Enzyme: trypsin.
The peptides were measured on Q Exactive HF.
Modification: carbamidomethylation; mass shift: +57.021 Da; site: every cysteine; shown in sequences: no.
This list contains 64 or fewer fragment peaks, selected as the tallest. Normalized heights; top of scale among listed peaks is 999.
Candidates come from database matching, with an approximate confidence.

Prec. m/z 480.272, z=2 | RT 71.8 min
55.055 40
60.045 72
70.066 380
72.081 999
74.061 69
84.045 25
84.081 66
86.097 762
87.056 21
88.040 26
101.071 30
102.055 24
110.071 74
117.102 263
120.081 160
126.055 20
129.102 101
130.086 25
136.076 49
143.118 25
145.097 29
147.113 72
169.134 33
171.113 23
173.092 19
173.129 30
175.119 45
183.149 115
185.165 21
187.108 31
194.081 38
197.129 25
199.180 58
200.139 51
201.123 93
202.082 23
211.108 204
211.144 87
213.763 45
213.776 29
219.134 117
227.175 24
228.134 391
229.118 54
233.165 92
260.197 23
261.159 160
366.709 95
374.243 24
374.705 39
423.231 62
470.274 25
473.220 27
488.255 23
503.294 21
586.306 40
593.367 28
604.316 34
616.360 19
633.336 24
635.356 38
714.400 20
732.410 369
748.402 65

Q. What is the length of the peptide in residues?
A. 8 amino acid residues.

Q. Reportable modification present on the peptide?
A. No, there is none to report.

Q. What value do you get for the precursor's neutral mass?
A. Using (m/z − 1.00728) × 2, the mass is 958.529 Da.

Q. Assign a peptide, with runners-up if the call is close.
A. VQPPFMIK
Probability: 0.90

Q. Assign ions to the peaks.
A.
m/z 70.066: Imm-P
m/z 72.081: Imm-V
m/z 84.045: Imm-Q-NH3
m/z 84.081: Imm-K-NH3
m/z 86.097: Imm-L/I
m/z 101.071: Imm-Q
m/z 120.081: Imm-F
m/z 129.102: y1-H2O
m/z 130.086: y1-NH3
m/z 147.113: y1
m/z 200.139: a2
m/z 211.108: b2-NH3
m/z 228.134: b2
m/z 260.197: y2
m/z 366.709: y6++
m/z 473.220: int. PPFM
m/z 586.306: int. PPFMI
m/z 635.356: y5
m/z 732.410: y6

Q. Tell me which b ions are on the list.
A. b2.

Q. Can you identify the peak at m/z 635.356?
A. What appears at m/z 635.356 is y5, namely the last 5 residues (PFMIK), charge 1+.

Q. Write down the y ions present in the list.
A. y1, y2, y5 and y6.

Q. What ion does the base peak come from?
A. m/z 72.081 is identified as Imm-V, representing the immonium ion of valine.